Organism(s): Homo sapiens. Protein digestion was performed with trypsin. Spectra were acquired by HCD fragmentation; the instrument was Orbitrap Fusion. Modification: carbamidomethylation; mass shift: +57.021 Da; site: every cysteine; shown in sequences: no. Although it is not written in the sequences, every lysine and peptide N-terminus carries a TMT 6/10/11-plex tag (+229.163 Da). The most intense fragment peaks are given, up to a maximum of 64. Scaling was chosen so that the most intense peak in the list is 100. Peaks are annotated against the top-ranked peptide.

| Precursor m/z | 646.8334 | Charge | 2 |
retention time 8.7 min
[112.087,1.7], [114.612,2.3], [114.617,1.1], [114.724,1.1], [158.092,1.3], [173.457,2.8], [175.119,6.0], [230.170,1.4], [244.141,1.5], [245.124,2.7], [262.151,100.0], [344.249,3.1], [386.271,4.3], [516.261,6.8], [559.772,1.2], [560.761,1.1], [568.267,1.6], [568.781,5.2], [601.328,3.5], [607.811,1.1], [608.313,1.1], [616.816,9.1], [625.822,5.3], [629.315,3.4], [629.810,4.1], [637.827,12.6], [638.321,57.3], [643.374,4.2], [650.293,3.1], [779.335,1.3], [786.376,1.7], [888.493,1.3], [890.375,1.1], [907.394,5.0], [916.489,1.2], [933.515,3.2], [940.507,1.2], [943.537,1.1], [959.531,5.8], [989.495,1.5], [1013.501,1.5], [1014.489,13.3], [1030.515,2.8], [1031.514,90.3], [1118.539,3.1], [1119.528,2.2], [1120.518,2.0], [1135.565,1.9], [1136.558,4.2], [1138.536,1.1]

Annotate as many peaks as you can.
| m/z | ion |
|---|---|
| 175.119 | y1 |
| 262.151 | y2 |
| 650.293 | y5 |
| 779.335 | y6 |
| 907.394 | y7 |
| 386.271 | b1 |
| 643.374 | b3 |
| 916.489 | b5 |
| 1031.514 | b6 |
| 516.261 | b6²⁺ |
| 1118.539 | b7 |
| 559.772 | b7²⁺ |
| 158.092 | y1-NH3 |
| 244.141 | y2-H2O |
| 245.124 | y2-NH3 |
| 890.375 | y7-NH3 |
| 786.376 | b4-NH3 |
| 1013.501 | b6-H2O |
| 1014.489 | b6-NH3 |
| 888.493 | a5 |
| 637.827 | precursor-H2O²⁺ |
| 638.321 | precursor-NH3²⁺ |
| 112.087 | imm R-NH3 |
| 230.170 | intact tag |

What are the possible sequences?
1. RQECLDSR 99%

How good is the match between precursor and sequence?
The computed m/z is 646.8326; the error is therefore +1.3 ppm.

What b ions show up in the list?
b1, b3, b5, b6 and b7.

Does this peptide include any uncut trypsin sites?
1, namely after R1.

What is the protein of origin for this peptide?
Proteasome subunit alpha type-1 (PSMA1, P25786), residues 89 to 96.